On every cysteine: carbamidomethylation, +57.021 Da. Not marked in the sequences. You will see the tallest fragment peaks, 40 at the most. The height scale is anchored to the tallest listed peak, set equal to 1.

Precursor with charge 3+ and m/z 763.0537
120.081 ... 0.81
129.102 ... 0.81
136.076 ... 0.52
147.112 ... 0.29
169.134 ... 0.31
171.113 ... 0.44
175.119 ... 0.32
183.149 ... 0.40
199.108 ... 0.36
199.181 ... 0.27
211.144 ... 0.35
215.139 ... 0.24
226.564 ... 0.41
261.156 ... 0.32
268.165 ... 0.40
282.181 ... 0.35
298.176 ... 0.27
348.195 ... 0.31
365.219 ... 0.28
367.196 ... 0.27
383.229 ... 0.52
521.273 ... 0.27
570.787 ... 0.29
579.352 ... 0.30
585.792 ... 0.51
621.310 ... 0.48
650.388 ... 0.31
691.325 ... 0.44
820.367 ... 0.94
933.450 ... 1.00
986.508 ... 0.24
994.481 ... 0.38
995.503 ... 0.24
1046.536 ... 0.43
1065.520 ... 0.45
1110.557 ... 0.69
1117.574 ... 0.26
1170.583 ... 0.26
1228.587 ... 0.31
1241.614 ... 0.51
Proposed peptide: TPLTSIHGYAEALLEDDLSNK, fairly high
Modified residues: none
Mass error: +0.6 ppm
Bonds covered: 9 of 20
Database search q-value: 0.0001
Source protein: histidine kinase (Ferpe_0081, H9U9Q0)
Position in protein: 200-220
Species: Fervidobacterium pennivorans
Residues the ladder does not order: T1-P2, L3-A10, D16-S19
Annotated peaks: 129.102 = y1-H2O | 136.076 = imm Y | 147.112 = y1 | 171.113 = a2 | 183.149 = internal PL-CO | 199.108 = b2 | 211.144 = internal PL | 215.139 = internal LT | 261.156 = y2 | 521.273 = b10^2 | 585.792 = b11^2 | 621.310 = b12^2 | 691.325 = y6 | 820.367 = y7 | 933.450 = y8 | 1046.536 = y9 | 1117.574 = y10 | 1170.583 = b11 | 1241.614 = b12
Probably mixed in: SPLYAWAMGTGPFK (2+, m/z 763.38): 298.176 = b3 | 994.481 = y9 | 1065.520 = y10 | 1228.587 = y11

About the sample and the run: The sample under study is from Fervidobacterium pennivorans DSM 9078. The sample: strain: DSM 9078; genome: CP003260. The enzyme used for digestion was trypsin. What were the spectra measured on? Orbitrap Exploris 480.